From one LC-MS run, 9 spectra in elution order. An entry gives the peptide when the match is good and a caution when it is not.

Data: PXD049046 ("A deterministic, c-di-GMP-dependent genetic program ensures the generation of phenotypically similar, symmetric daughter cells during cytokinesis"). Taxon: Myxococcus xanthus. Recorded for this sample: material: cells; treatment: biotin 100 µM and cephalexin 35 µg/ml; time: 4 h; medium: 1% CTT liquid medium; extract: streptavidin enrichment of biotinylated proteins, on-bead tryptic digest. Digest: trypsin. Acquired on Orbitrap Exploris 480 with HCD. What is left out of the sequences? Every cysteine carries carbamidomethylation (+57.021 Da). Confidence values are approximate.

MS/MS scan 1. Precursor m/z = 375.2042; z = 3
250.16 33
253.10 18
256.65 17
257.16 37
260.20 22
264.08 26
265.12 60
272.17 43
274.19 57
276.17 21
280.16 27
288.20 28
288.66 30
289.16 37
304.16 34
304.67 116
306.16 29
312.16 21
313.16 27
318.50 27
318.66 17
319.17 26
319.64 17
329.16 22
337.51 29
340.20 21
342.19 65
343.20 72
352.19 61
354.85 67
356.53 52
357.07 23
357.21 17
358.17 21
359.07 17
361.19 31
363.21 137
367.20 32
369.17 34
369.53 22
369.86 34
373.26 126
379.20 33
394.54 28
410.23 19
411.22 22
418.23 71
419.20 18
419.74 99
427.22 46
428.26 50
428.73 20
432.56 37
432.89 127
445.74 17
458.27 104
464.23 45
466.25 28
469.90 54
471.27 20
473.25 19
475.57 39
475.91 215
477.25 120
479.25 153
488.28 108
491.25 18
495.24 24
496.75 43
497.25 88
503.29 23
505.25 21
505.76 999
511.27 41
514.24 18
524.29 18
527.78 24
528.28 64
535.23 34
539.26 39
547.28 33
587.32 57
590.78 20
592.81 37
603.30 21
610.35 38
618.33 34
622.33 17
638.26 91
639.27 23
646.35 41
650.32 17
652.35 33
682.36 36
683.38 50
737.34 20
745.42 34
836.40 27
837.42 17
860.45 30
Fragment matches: 274.19 = y2, 373.26 = y3, 488.28 = y4, 682.36 = y6, 419.74 = y7^2, 280.16 = y7^3, 477.25 = y8^2, 318.50 = y8^3, 505.76 = y9^2, 337.51 = y9^3, 318.66 = b6^2, 257.16 = y2-NH3, 411.22 = y7-NH3^2, 496.75 = y9-H2O^2, 497.25 = y9-NH3^2, 466.25 = b9-H2O^2, 369.53 = precursor-NH3^3, 329.16 = int GDR
Top candidate: IGDRGHDVVR
Confidence: 99%

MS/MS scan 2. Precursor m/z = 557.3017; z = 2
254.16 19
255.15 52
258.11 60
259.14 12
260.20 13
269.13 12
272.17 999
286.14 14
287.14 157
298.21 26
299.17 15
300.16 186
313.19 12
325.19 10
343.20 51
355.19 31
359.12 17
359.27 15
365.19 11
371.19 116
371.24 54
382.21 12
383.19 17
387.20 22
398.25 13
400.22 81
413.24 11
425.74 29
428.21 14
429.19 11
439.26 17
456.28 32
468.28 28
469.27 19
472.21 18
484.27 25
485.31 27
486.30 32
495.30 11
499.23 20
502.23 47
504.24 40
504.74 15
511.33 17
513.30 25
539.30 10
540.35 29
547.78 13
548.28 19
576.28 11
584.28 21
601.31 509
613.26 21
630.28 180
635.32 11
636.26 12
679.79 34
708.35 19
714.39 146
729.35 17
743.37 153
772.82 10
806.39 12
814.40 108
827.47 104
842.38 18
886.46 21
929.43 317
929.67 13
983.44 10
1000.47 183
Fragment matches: 601.31 = y5, 714.39 = y6, 827.47 = y7, 287.14 = b3, 400.22 = b4, 513.30 = b5, 584.28 = y5-NH3, 469.27 = y8-H2O^2, 269.13 = b3-H2O, 382.21 = b4-H2O, 383.19 = b4-NH3, 259.14 = a3, 485.31 = a5, 299.17 = int GQL
Top candidate: TGQLLPSNQR
Confidence: 90%
Another precursor seems to contribute: IADALQDDPR [z=2] - 272.17 = y2, 300.16 = b3, 371.19 = b4, 387.20 = y3, 484.27 = b5, 502.23 = y4, 630.28 = y5, 743.37 = y6, 814.40 = y7, 929.43 = y8, 1000.47 = y9

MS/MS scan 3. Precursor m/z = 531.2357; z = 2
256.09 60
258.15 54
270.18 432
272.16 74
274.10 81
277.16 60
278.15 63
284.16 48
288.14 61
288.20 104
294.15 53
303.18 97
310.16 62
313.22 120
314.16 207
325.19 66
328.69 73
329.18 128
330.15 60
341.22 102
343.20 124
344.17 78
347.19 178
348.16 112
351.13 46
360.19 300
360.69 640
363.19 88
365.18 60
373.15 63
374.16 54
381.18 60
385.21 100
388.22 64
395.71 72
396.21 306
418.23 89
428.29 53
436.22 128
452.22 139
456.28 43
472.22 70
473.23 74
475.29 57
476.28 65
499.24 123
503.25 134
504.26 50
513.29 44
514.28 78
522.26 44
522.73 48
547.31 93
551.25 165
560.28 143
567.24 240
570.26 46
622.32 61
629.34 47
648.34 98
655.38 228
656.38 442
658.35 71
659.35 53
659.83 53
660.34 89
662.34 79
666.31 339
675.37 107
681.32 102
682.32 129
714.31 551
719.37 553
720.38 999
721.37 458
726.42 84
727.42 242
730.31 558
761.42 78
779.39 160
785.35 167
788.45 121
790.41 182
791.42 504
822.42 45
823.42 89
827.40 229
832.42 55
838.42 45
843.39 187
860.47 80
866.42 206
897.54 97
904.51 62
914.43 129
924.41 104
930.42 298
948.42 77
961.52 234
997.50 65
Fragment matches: 278.15 = y2, 365.18 = y3, 436.22 = y4, 551.25 = y5, 714.31 = y6, 827.40 = y7, 914.43 = y8, 348.16 = b3, 330.15 = b3-H2O, 522.73 = precursor-NH3^2
Top candidate: M[+15.9949]SIYDASMK
Confidence: 80%
Alternative assignments: MSIYDASM[+15.9949]K (10%)
Too few site-determining ions to place the modification firmly.
Another precursor seems to contribute: VGIAPM[+15.9949]GAVTK [z=2] - 270.18 = b3, 475.29 = y5, 622.32 = y6, 790.41 = y8

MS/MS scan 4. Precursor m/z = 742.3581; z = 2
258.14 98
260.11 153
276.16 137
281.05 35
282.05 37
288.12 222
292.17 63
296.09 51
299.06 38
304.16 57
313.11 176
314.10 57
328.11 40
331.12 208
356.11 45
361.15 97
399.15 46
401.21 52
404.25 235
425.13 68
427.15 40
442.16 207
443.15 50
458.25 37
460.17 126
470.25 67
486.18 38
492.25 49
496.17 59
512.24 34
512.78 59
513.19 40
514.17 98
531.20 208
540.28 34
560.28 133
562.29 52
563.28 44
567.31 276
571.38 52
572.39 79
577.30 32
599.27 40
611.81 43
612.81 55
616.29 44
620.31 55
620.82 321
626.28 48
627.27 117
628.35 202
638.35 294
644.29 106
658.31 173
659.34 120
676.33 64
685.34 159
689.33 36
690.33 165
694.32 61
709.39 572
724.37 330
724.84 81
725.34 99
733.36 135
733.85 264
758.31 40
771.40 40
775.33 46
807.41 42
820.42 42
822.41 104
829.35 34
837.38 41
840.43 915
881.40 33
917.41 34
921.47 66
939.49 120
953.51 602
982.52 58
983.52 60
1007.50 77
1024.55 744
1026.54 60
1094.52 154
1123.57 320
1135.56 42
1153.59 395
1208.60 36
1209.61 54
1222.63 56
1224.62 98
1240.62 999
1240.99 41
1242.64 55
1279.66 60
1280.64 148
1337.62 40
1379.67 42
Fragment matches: 276.16 = y2, 404.25 = y3, 567.31 = y4, 638.35 = y5, 709.39 = y6, 840.43 = y7, 953.51 = y8, 1024.55 = y9, 512.78 = y9^2, 1153.59 = y10, 577.30 = y10^2, 1240.62 = y11, 620.82 = y11^2, 685.34 = y12^2, 331.12 = b3, 460.17 = b4, 531.20 = b5, 644.29 = b6, 775.33 = b7, 917.41 = b9, 1337.62 = b12, 258.14 = y2-H2O, 822.41 = y7-H2O, 611.81 = y11-H2O^2, 676.33 = y12-H2O^2, 313.11 = b3-H2O, 314.10 = b3-NH3, 442.16 = b4-H2O, 513.19 = b5-H2O, 514.17 = b5-NH3, 626.28 = b6-H2O, 627.27 = b6-NH3, 758.31 = b7-NH3, 829.35 = b8-NH3, 616.29 = a6, 733.36 = precursor-H2O^2, 733.85 = precursor-NH3^2, 288.12 = int SEA, 292.17 = int YK, 401.21 = int SEAL
Top candidate: NESEALMAAYKEK
Confidence: 99%
Another precursor seems to contribute: MQTPSPALPAADER [z=2] - 260.11 = b2, 304.16 = y2, 361.15 = b3, 658.31 = y6, 771.40 = y7, 939.49 = y9, 1123.57 = y11, 1224.62 = y12

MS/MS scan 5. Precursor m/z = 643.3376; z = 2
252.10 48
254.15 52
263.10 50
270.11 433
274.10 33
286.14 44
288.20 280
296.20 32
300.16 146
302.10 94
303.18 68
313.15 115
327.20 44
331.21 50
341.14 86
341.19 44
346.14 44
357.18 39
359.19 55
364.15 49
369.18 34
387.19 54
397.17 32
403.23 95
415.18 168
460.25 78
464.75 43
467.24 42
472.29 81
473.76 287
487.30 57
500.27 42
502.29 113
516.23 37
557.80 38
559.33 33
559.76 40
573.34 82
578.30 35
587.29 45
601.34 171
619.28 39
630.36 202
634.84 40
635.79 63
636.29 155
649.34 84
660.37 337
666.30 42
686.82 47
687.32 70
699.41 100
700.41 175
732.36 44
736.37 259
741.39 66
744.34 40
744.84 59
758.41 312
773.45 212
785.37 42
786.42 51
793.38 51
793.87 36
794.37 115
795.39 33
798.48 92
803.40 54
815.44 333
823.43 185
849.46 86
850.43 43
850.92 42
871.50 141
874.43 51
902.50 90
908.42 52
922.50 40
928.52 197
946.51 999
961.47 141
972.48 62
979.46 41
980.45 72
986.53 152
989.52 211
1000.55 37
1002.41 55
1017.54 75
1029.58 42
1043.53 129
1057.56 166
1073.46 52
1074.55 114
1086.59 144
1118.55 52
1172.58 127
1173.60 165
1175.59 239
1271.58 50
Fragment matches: 288.20 = y2, 403.23 = y3, 630.36 = y5, 758.41 = y6, 871.50 = y7, 986.53 = y8, 1057.56 = y9, 1172.58 = y10, 300.16 = b3, 415.18 = b4, 741.39 = y6-NH3, 397.17 = b4-H2O, 387.19 = a4
Top candidate: LDADLQQVDLR
Confidence: 90%

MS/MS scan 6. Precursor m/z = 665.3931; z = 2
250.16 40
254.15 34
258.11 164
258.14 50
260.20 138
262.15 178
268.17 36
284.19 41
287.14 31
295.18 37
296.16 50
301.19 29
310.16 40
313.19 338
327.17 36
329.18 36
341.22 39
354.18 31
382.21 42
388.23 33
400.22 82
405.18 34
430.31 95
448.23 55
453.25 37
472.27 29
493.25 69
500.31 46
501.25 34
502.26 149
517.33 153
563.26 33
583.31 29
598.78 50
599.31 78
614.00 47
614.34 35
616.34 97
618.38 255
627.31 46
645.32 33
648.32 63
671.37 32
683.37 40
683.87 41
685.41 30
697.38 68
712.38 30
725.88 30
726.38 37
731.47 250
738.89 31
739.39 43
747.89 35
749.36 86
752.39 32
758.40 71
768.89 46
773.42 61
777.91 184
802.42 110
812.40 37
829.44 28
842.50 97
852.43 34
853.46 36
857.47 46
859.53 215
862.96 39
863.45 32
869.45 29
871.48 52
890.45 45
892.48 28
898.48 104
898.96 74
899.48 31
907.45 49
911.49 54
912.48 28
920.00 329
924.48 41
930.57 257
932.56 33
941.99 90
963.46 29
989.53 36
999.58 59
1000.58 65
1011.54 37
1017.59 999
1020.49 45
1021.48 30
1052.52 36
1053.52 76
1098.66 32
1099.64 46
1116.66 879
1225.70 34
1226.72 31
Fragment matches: 260.20 = y2, 430.31 = y4, 517.33 = y5, 618.38 = y6, 731.47 = y7, 859.53 = y8, 930.57 = y9, 1017.59 = y10, 1116.66 = y11, 313.19 = b3, 400.22 = b4, 500.31 = y5-NH3, 842.50 = y8-NH3, 999.58 = y10-H2O, 1000.58 = y10-NH3, 1098.66 = y11-H2O, 1099.64 = y11-NH3, 295.18 = b3-H2O, 296.16 = b3-NH3, 382.21 = b4-H2O, 453.25 = b5-H2O, 258.14 = int VSA, 287.14 = int SAQ
Top candidate: NVVSAQLTSGLLK
Confidence: 99%

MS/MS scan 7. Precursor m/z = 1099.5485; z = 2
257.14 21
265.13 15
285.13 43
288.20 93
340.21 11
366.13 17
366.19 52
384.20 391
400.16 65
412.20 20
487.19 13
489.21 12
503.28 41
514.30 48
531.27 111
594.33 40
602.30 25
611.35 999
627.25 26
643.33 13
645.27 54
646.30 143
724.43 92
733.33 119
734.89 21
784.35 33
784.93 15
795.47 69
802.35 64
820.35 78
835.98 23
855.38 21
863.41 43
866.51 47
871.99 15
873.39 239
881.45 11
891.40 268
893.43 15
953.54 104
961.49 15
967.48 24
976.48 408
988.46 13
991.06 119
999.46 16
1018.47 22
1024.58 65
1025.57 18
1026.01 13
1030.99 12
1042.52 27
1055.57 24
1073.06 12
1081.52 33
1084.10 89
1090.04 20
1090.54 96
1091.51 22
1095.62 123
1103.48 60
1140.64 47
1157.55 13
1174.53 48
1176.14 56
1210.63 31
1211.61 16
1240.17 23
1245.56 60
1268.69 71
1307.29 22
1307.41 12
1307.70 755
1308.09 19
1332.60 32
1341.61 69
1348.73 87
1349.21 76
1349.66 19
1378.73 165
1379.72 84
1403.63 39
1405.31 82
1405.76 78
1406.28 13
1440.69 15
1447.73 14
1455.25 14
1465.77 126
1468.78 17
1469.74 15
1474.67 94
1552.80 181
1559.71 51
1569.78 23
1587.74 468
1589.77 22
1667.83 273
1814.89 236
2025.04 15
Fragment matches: 288.20 = y2, 514.30 = y4, 611.35 = y5, 724.43 = y6, 795.47 = y7, 866.51 = y8, 953.54 = y9, 1024.58 = y10, 1095.62 = y11, 1210.63 = y12, 1307.70 = y13, 1378.73 = y14, 1465.77 = y15, 1552.80 = y16, 1667.83 = y17, 1814.89 = y18, 976.48 = y19^2, 1026.01 = y20^2, 384.20 = b3, 531.27 = b4, 646.30 = b5, 733.33 = b6, 820.35 = b7, 891.40 = b8, 988.46 = b9, 1103.48 = b10, 1174.53 = b11, 1245.56 = b12, 1332.60 = b13, 1403.63 = b14, 1474.67 = b15, 1587.74 = b16, 594.33 = y5-NH3, 967.48 = y19-H2O^2, 366.19 = b3-H2O, 802.35 = b7-H2O, 873.39 = b8-H2O, 503.28 = a4, 863.41 = a8, 1090.54 = precursor-H2O^2, 257.14 = int HF-CO, 285.13 = int HF, 400.16 = int HFD, 487.19 = int HFDS
Top candidate: FVHFDSSAPDAASAALPPELR
Confidence: 99%

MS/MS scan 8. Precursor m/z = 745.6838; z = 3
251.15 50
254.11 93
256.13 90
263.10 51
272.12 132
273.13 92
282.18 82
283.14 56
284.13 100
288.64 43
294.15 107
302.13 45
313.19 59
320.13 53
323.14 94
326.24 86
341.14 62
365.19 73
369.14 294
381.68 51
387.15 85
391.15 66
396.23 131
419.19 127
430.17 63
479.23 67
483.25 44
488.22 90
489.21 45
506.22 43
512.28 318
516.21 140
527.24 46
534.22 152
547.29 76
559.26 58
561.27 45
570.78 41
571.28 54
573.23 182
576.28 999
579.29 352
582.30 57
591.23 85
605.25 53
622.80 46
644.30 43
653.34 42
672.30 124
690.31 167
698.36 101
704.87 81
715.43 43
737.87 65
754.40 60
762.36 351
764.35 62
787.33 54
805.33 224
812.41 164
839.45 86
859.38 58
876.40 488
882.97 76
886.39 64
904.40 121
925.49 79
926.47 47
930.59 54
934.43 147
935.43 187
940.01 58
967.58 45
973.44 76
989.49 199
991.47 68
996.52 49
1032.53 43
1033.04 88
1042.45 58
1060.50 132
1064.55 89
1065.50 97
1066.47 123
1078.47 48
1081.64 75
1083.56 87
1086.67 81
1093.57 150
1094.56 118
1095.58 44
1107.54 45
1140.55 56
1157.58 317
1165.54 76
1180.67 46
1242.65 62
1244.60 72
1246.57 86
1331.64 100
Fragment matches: 294.15 = y2, 365.19 = y3, 479.23 = y4, 576.28 = y5, 288.64 = y5^2, 762.36 = y6, 381.68 = y6^2, 876.40 = y7, 989.49 = y8, 1157.58 = y10, 579.29 = y10^2, 1244.60 = y11, 622.80 = y11^2, 1331.64 = y12, 272.12 = b3, 387.15 = b4, 534.22 = b5, 591.23 = b6, 690.31 = b7, 805.33 = b8, 904.40 = b9, 1078.47 = b11, 1246.57 = b13, 512.28 = y5-CH4SO, 559.26 = y5-NH3, 698.36 = y6-CH4SO, 812.41 = y7-CH4SO, 859.38 = y7-NH3, 925.49 = y8-CH4SO, 996.52 = y9-CH4SO, 1093.57 = y10-CH4SO, 1140.55 = y10-NH3, 547.29 = y10-CH4SO^2, 570.78 = y10-NH3^2, 254.11 = b3-H2O, 369.14 = b4-H2O, 516.21 = b5-H2O, 573.23 = b6-H2O, 672.30 = b7-H2O, 787.33 = b8-H2O, 886.39 = b9-H2O, 973.44 = b10-H2O, 506.22 = a5, 256.13 = int SPA, 263.10 = int DF, 282.18 = int PAI, 284.13 = int DVS-H2O, 302.13 = int DVS, 320.13 = int DFG, 396.23 = int PAIN, 419.19 = int DFGV, 430.17 = int PNAM[+15.9949], 582.30 = int PAINW, 571.28 = y10-NH3^2 isotope
Top candidate: EAADFGVDVSSPAINWPNAM[+15.9949]K
Confidence: 99%

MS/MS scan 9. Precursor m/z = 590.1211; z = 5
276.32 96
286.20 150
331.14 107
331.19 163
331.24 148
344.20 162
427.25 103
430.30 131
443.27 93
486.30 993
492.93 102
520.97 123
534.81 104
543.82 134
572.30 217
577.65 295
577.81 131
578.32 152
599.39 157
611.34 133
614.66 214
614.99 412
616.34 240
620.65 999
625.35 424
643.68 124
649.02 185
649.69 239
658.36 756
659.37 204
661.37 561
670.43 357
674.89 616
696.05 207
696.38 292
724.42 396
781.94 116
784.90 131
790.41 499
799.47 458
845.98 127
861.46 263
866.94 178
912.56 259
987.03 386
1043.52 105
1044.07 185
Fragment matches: 331.24 = y3, 430.30 = y4, 661.37 = y6, 331.19 = y6^2, 790.41 = y7, 861.46 = y8, 659.37 = y12^2, 577.81 = b10^2, 577.65 = b16^3, 620.65 = b17^3, 987.03 = b18^2, 658.36 = b18^3, 696.05 = b19^3, 625.35 = b11-H2O^2, 331.14 = int ACV, 696.38 = b19^3 isotope
Top candidate: KYDEVLGVHLIGPHATELLAEACVALK
Confidence: 90%
Another precursor seems to contribute: KLPEHLVPATYVVLEALPLTR [z=4] - 486.30 = y4, 599.39 = y5, 670.43 = y6, 799.47 = y7, 912.56 = y8